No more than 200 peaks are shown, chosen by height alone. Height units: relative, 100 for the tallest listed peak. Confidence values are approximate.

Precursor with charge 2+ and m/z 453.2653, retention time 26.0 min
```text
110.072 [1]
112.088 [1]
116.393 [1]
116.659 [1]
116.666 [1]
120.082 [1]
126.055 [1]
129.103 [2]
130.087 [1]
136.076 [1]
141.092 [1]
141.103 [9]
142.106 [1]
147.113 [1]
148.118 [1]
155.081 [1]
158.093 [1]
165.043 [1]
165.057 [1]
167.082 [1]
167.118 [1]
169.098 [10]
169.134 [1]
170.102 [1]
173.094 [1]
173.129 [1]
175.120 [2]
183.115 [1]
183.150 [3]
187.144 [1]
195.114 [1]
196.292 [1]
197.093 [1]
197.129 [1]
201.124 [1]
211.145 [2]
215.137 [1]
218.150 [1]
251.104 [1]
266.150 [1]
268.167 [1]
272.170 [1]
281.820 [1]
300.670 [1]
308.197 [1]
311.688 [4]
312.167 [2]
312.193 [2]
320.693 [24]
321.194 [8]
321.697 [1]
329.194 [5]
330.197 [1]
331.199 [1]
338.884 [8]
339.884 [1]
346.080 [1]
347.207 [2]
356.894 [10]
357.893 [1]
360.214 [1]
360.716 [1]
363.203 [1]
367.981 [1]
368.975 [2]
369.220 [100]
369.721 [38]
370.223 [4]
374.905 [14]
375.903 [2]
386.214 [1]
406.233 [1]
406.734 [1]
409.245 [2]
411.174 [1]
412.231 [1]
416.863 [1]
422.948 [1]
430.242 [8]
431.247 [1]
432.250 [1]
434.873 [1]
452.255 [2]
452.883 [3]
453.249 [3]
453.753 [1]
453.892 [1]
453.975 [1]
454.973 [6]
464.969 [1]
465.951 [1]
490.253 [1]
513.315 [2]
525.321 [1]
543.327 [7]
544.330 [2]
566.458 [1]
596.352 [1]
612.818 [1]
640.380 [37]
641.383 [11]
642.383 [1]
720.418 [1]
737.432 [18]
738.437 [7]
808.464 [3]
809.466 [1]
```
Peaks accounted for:
175.120 y1 +R
329.194 y3 +PG
430.242 y4 +T
543.327 y5 +L
272.170 y5^2+
640.380 y6 +P
320.693 y6^2+
737.432 y7 +P
369.220 y7^2+
808.464 y8 +A
169.098 b2 +PA
266.150 b3 +P
363.203 b4 +P
158.093 y1-NH3
312.167 y3-NH3
412.231 y4-H2O
525.321 y5-H2O
311.688 y6-H2O^2+
360.214 y7-H2O^2+
141.103 a2
155.081 PG internal
167.118 PP-CO internal
183.150 PL-CO internal
195.114 PP internal
211.145 PL internal
308.197 PPL internal
312.193 PLT internal
409.245 PPLT internal
112.088 immonium R-NH3
142.106 a2 isotope
170.102 b2 isotope
321.194 y6^2+ isotope
321.697 y6^2+ 2nd isotope
330.197 y3 isotope
360.716 y7-H2O^2+ isotope
369.721 y7^2+ isotope
370.223 y7^2+ 2nd isotope
431.247 y4 isotope
432.250 y4 2nd isotope
544.330 y5 isotope
641.383 y6 isotope
642.383 y6 2nd isotope
738.437 y7 isotope
809.466 y8 isotope
Best match: PAPPLTPGR, near certain, 99%
Chemical formula: C41H68N12O11 | Intensity explained: 80% | Bonds covered: 7 of 8 | Protein: DNA-directed RNA polymerase III subunit RPC4 (POLR3D, P05423) | Protein's organism: Homo sapiens | Observed mass: 904.516 Da | Residues whose order the peaks leave open: P7-G8

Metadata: The analysed material came from Homo sapiens. The digestion used trypsin. Tandem mass spectra were obtained by HCD.